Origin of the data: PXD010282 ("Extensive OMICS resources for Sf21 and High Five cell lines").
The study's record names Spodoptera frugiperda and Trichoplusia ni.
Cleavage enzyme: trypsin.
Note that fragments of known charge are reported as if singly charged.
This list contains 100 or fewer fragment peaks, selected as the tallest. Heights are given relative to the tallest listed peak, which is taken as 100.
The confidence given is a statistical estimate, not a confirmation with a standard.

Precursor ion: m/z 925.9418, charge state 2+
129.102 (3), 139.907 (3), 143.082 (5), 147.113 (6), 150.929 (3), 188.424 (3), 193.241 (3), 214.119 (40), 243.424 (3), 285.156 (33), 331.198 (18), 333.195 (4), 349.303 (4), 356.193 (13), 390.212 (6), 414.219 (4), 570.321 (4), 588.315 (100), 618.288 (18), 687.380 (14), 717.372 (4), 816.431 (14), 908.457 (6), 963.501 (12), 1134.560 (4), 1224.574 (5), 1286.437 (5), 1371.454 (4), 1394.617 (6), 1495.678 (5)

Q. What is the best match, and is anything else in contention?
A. (carb)-VAAATGNEMFEVPTGWK - 85%

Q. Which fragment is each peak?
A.
129.10  y1-H2O
143.08  b1
147.11  y1
214.12  b2
285.16  b3
333.20  y2
356.19  b4
390.21  y3
588.32  y5
687.38  y6
816.43  y7
963.50  y8
1394.62  y12
1495.68  y13

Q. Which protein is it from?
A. phosphoglucomutase (alpha-D-glucose-1,6-bisphosphate-dependent) (LOC113503659, A0A7E5WL71, Trichoplusia ni), residues 343 to 359.

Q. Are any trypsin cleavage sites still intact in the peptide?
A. None present.

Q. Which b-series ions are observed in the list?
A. b1, b2, b3 and b4.

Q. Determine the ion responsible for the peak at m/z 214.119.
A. The ion b2 accounts for m/z 214.119: the first 2 residues (VA), charge 1+.